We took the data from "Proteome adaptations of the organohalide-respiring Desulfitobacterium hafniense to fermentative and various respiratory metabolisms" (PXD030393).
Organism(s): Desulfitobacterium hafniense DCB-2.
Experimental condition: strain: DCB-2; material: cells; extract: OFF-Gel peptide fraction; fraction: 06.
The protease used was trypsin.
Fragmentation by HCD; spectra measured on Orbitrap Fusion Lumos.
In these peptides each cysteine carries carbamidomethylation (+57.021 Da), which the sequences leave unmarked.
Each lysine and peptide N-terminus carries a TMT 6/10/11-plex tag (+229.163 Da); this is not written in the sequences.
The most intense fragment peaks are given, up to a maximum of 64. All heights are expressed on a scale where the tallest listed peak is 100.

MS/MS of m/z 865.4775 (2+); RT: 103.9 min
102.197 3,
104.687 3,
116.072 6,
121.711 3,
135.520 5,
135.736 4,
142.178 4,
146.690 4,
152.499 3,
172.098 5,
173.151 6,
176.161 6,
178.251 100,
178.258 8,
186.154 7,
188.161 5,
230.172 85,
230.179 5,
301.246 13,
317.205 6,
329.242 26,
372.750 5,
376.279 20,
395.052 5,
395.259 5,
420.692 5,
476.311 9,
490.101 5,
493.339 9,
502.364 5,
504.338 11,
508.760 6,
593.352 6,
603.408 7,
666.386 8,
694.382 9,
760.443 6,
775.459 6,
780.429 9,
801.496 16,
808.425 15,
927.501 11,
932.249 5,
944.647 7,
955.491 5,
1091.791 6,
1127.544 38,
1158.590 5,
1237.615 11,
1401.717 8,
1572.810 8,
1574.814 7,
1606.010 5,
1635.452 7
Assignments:
  376.279 y(1) +K
  504.338 y(2) +Q
  603.408 y(3) +V
  775.459 y(5) +GD
  1401.717 y(9)
  329.242 b(1) +V
  476.311 b(2) +F
  694.382 b(3) +W(+31.99)
  808.425 b(4) +N
  955.491 b(5) +F
  1127.544 b(7) +GD
  1237.615 y(8)-NH3
  301.246 a(1)
  666.386 a(3)
  780.429 a(4)
  927.501 a(5)
  230.172 intact tag
Call: VFW(+31.99)NFGDVQK - good, 90%
Formula: C76[13C]8H122N16[15N]2O21
Matched intensity: 49%
Backbone bonds with an ion: 8 of 9
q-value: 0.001
Protein's organism: Desulfitobacterium hafniense
Measured neutral mass: 1728.940 Da
Order not shown by the fragments: G6-D7